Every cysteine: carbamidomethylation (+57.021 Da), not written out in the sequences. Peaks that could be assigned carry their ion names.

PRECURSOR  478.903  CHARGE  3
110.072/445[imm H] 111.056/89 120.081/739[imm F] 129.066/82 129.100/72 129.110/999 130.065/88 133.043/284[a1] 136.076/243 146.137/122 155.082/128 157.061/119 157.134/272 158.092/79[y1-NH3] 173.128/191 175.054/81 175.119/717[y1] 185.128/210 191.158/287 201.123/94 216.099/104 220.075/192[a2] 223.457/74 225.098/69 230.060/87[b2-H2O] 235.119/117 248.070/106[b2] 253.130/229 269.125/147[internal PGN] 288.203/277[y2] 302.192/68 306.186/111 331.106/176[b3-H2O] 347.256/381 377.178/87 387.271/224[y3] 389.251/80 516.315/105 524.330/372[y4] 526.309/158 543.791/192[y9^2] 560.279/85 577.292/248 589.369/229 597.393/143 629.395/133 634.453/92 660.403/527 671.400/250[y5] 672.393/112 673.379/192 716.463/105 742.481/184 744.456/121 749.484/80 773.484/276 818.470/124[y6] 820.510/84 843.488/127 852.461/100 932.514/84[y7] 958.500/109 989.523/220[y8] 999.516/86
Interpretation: CSTPGNFFHVLR
How sure: 99%
Also possible: none
Mods: only the fixed ones; Elemental formula: C64H95N19O17S; Bond coverage: 10 of 11; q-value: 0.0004; Protein: 2-oxoglutarate dehydrogenase complex component E1 (OGDH, Q02218); Residues: 832-843; Taxon: Homo sapiens; Order not fixed by the main ion series: C1-S2

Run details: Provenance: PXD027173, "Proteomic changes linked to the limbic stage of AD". The sample was obtained from Homo sapiens. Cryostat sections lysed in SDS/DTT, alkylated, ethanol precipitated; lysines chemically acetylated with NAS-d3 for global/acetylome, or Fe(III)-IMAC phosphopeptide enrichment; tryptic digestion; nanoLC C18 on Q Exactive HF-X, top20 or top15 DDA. The sample: material: brain tissue, entorhinal cortex; clinical group: Alzheimer's disease (Braak stage III-IV); extract: NAS-d3 chemical acetylation, unenriched peptides (global proteome and acetylome). Enzyme used for proteolysis: trypsin. Fragmented using HCD.